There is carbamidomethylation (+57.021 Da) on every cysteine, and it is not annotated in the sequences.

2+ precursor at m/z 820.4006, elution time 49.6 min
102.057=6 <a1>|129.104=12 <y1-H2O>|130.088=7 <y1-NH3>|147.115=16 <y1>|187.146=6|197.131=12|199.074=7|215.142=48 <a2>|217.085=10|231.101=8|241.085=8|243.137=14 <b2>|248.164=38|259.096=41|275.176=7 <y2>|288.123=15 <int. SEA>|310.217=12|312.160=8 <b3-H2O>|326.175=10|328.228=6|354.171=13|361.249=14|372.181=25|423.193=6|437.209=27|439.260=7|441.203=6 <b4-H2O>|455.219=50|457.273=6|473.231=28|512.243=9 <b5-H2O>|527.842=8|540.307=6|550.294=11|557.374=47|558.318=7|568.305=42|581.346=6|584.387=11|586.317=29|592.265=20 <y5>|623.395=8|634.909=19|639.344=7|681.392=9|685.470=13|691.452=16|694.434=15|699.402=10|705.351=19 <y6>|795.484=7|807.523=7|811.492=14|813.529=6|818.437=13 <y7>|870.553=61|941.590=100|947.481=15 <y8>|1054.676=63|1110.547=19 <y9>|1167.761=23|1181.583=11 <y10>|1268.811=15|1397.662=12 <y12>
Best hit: EISEAYEILSDDQK
Chance of being right: 98%
Other possibilities: none in contention
Formula: C70H110N16O29 | Theoretical neutral mass: 1638.7625 Da | Mass error: +14.7 ppm | Bond coverage: 9 of 13 | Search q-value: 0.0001 | Protein: Chaperone protein DnaJ (dnaJ, A0A1D2LEQ7) | Location: 48-61 | Neutral mass: 1638.787 Da

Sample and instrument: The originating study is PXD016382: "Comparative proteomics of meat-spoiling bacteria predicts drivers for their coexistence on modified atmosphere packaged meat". Recorded for this sample: material: bacterial cells; medium: meat simulation medium; time: exponential growth phase. Enzyme used for proteolysis: trypsin. Recorded with HCD fragmentation (instrument: Q Exactive HF-X).